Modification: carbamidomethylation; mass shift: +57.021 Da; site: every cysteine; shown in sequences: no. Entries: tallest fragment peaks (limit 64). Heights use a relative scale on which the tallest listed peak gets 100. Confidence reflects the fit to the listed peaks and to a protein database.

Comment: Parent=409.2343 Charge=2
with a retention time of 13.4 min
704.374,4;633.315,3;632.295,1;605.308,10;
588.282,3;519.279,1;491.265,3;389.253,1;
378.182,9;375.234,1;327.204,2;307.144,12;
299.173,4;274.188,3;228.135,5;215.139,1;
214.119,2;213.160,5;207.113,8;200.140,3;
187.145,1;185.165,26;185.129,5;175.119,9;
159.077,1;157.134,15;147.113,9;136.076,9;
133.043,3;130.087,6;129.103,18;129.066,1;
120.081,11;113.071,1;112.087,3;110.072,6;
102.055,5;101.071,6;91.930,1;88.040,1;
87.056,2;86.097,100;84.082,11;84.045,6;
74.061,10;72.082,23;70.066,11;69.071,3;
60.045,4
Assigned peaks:
y1+: 147.11
y2+: 307.14
y3+: 378.18
y4+: 491.27
y5+: 605.31
y6+: 704.37
b2+: 213.16
b3+: 327.20
y1-H2O+: 129.10
y1-NH3+: 130.09
y5-NH3+: 588.28
a2+: 185.17
internal-LA-CO: 157.13
internal-LA: 185.13
internal-NL-CO: 200.14
internal-VN: 214.12
internal-NL: 228.14
internal-NLA: 299.17
immonium V: 72.08
immonium K-NH3: 84.08
immonium L/I: 86.10
immonium N: 87.06
immonium C(cam): 133.04
Suggested sequence: IVNLACK - 99%
Calculated monoisotopic mass: 816.4528 Da
Share of listed intensity explained: 72%
Taxon: Mus musculus
Observed mass: 816.454 Da

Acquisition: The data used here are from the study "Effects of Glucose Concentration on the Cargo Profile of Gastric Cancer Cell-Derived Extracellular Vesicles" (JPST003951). Organism of origin: Mus musculus. The sample: strain: GAN-KP gastric cancer cells; material: extracellular vesicles from conditioned medium. Digestion was done with trypsin. These spectra were measured on Q Exactive.